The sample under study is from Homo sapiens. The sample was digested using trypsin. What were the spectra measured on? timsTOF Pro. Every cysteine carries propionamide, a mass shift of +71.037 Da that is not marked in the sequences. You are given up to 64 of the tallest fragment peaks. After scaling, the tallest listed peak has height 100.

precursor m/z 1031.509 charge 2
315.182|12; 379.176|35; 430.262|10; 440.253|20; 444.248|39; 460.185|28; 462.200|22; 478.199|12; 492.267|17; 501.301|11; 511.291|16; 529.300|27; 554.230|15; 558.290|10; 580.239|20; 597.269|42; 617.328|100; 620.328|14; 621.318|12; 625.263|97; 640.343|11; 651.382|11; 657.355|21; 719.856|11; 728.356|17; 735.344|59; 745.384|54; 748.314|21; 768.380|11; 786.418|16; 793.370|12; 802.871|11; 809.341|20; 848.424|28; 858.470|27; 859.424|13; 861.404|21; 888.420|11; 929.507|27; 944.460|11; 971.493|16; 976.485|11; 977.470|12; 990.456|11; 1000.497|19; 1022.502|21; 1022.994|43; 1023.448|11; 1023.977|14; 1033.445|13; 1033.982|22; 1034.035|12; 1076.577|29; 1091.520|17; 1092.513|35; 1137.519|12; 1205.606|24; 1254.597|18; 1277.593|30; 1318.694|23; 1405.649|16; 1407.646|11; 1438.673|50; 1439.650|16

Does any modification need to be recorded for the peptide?
Yes. To be listed: oxidation on M17.

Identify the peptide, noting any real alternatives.
STVGLAQQWDQLDQLGM(+15.99)R [secure, 99%]

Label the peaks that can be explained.
  379.176 y3+
  440.253 b5-H2O+
  492.267 y4+
  501.301 a6+
  511.291 b6-H2O+
  529.300 b6+
  620.328 y5+
  657.355 b7+
  735.344 y6+
  768.380 b8-NH3+
  802.871 y13++
  848.424 y7+
  859.424 y14++
  971.493 b9+
  976.485 y8+
  1022.502 precursor-H2O++
  1022.994 precursor-NH3++
  1091.520 y9+
  1277.593 y10+
  1405.649 y11+

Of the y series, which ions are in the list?
y3, y4, y5, y6, y7, y8, y9, y10, y11, y13 and y14.

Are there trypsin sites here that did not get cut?
None present.

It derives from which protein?
Spectrin alpha chain, non-erythrocytic 1 (SPTAN1, Q13813), residues 2286 to 2303.